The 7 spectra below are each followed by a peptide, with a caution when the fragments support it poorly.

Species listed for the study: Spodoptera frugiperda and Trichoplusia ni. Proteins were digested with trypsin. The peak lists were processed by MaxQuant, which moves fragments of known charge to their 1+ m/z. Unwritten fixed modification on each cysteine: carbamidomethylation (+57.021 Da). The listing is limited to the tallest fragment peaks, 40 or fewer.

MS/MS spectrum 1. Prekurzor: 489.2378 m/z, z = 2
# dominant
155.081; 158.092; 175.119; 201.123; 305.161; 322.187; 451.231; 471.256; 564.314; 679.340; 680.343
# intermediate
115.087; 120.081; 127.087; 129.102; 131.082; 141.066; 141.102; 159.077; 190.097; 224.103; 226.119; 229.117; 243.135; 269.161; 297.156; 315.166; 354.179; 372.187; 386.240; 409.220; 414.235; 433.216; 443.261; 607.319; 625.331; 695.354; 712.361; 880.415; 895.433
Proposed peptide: unknown

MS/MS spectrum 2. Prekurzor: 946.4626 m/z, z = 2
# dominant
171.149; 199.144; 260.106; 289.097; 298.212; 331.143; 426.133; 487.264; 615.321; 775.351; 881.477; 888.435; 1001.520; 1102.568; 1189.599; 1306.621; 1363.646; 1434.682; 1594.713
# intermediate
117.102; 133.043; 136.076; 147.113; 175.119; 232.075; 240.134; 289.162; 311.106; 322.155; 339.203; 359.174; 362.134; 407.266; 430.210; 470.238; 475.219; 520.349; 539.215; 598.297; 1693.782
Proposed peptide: LGMQRESATM(ox)LEPGEVK (prob. 25%) or KRMEIQEQAAQEQM(ox)R (prob. 5%)
More than one sequence is compatible with the scan.
Peak identities for the first candidate:
1363.646 b(12)
1306.621 y(12)
430.210 b(4)
147.113 y(1)

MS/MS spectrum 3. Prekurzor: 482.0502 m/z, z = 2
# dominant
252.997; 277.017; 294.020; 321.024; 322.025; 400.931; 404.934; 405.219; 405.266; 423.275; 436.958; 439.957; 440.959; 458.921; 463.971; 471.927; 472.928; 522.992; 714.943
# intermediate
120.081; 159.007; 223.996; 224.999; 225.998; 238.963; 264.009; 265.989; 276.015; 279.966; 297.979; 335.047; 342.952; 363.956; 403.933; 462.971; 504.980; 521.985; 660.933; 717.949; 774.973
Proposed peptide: none found

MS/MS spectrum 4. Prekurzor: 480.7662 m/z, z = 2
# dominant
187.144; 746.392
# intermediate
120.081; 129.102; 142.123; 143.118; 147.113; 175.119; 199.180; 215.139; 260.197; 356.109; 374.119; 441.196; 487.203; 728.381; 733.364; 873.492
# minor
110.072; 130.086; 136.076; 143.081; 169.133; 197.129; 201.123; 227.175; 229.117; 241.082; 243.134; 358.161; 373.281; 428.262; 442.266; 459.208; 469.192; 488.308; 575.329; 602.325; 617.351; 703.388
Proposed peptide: TIEEDLLK (prob. 90%) or LTEEDILK (prob. 5%)
More than one sequence is compatible with the scan.
Peak identities for the first candidate:
187.144 a(2)
746.392 y(6)
374.119 internal EED
356.109 internal EED-18
260.197 y(2)
147.113 y(1)
215.139 b(2)
129.102 y(1)-18
487.203 internal IEED
199.180 internal LL-28
728.381 y(6)-18
373.281 y(3)
130.086 y(1)-17
617.351 y(5)
488.308 y(4)
197.129 b(2)-18
201.123 internal DL-28
358.161 internal EDL
227.175 internal LL
243.134 internal IE
229.117 internal DL

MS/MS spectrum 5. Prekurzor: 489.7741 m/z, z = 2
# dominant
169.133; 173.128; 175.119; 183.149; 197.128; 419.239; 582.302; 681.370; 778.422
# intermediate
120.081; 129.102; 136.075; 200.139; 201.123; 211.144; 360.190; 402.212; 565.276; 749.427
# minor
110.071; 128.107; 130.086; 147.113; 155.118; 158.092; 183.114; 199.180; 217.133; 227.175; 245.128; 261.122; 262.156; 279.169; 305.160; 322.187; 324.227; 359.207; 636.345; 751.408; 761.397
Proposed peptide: SLPVYPFR (prob. 99%)
Peak identities:
582.302 y(4)
169.133 internal PV-28
173.128 a(2)
778.422 y(6)
681.370 y(5)
197.128 internal PV
419.239 y(3)
175.119 y(1)
183.149 internal LP-28
402.212 y(3)-17
211.144 internal LP
201.123 b(2)
120.081 immonium F
136.075 immonium Y
565.276 y(4)-17
360.190 internal PVY
245.128 internal PF
305.160 y(2)-17
158.092 y(1)-17
217.133 internal PF-28
322.187 y(2)
761.397 y(6)-17
261.122 internal YP
183.114 b(2)-18

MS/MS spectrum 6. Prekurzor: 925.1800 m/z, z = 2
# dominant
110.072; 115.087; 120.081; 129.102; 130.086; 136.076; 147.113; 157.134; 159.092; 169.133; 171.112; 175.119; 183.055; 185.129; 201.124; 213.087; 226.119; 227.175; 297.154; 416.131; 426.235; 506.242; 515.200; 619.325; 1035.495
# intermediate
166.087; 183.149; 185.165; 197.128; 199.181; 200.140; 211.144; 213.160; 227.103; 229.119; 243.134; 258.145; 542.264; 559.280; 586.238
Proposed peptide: unidentified

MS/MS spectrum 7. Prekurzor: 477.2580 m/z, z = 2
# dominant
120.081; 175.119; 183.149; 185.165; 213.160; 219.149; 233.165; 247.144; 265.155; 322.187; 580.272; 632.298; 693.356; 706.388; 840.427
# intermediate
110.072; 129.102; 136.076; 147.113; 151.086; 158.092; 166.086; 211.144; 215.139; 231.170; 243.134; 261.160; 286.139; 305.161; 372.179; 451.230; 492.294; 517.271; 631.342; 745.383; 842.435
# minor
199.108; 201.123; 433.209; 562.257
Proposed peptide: LFLEEFR (prob. 95%)
Peak identities:
120.081 immonium F
693.356 y(5)
233.165 a(2)
175.119 y(1)
840.427 y(6)
322.187 y(2)
580.272 y(4)
261.160 b(2)
451.230 y(3)
158.092 y(1)-17
305.161 y(2)-17
243.134 internal LE
372.179 internal LEE
215.139 internal LE-28
562.257 y(4)-18